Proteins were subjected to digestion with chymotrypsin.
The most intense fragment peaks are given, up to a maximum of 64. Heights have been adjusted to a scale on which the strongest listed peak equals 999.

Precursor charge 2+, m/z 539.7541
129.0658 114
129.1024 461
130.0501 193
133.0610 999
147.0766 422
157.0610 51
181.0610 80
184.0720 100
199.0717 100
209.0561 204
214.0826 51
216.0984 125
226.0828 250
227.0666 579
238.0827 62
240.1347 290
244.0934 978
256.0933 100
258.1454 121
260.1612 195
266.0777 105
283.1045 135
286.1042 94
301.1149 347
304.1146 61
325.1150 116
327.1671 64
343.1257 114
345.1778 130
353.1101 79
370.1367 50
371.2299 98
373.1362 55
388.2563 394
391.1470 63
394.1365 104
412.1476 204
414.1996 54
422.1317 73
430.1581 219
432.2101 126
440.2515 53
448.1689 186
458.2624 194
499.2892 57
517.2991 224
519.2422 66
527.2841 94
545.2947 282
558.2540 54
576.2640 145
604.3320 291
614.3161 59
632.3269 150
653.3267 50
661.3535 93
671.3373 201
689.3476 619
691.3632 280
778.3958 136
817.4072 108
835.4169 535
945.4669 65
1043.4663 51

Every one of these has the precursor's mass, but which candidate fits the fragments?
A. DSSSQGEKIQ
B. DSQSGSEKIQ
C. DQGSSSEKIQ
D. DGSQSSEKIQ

Which one? C, DQGSSSEKIQ. Counting the matched b and y ions gives 4 for A, 6 for B, 10 for C and 6 for D.

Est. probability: 0.99
Annotation: 129.0658 (y1-H2O+), 130.0501 (y1-NH3+), 147.0766 (y1+), 216.0984 (a2+), 226.0828 (b2-H2O+), 227.0666 (b2-NH3+), 240.1347 (EK-H2O internal), 244.0934 (b2+), 258.1454 (EK internal), 260.1612 (y2+), 283.1045 (b3-H2O+), 286.1042 (SSE-H2O internal), 301.1149 (b3+), 304.1146 (SSE internal), 327.1671 (SEK-H2O internal), 345.1778 (SEK internal), 370.1367 (b4-H2O+), 371.2299 (y3-NH3+), 388.2563 (y3+), 391.1470 (SSSE internal), 432.2101 (SSEK internal), 458.2624 (SEKI internal), 499.2892 (y4-H2O+), 517.2991 (y4+), 604.3320 (y5+), 691.3632 (y6+), 778.3958 (y7+), 817.4072 (y8-H2O+), 835.4169 (y8+), 945.4669 (y9-H2O+)